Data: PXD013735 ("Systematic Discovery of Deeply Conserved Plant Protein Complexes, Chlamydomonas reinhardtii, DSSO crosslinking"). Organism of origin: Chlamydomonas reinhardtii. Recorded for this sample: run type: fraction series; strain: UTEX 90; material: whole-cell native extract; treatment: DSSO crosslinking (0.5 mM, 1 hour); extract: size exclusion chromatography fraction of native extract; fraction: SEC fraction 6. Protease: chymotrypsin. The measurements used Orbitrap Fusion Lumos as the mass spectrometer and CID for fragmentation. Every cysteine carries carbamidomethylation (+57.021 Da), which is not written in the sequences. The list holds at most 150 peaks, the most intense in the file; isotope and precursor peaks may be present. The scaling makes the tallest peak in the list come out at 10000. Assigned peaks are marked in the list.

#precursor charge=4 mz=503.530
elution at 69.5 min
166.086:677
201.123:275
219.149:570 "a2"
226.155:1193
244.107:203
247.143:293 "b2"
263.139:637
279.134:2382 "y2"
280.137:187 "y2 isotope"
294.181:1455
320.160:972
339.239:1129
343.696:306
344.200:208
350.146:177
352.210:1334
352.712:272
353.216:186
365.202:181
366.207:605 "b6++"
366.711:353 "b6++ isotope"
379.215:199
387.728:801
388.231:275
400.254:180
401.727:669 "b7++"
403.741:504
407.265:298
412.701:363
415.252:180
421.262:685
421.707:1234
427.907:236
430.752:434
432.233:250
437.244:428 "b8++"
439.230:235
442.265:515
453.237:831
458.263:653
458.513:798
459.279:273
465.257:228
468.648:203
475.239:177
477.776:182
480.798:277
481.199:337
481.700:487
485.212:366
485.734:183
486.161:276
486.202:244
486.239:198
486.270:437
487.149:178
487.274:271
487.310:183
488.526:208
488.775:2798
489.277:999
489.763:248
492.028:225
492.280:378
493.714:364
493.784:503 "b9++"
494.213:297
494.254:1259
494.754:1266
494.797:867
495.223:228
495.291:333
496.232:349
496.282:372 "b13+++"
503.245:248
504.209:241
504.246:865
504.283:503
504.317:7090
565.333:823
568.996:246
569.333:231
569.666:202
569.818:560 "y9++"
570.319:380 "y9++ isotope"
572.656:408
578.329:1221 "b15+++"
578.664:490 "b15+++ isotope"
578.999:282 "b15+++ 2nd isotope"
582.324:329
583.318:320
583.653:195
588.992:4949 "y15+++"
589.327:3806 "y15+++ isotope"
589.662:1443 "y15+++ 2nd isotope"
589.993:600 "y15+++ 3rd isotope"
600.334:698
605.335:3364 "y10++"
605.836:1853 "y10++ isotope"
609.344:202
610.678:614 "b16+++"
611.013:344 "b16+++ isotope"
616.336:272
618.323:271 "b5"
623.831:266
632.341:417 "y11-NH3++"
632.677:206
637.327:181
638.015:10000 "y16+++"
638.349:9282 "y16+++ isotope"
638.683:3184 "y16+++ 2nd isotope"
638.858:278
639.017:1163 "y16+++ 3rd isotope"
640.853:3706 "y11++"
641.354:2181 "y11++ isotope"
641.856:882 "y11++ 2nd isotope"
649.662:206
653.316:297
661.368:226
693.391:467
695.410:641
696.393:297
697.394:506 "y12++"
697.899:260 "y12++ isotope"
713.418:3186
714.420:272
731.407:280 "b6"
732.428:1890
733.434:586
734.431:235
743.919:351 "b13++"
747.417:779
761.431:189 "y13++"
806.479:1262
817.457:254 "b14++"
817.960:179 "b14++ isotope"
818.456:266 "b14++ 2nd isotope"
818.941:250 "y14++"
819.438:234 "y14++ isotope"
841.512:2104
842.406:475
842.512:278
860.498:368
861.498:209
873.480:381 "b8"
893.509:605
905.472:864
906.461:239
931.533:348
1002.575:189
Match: VFKDQLAAITRKDFVPY
Confidence in the match: near certain, 99%
Monoisotopic mass: 2010.0938 Da; Matched intensity: 49%; Backbone bonds with an ion: 13 of 16; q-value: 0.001; Source protein: Uncharacterized protein (CHLRE_07g328075v5, A8IHI5); Location: 153-169; Residues whose order the peaks leave open: T10-D13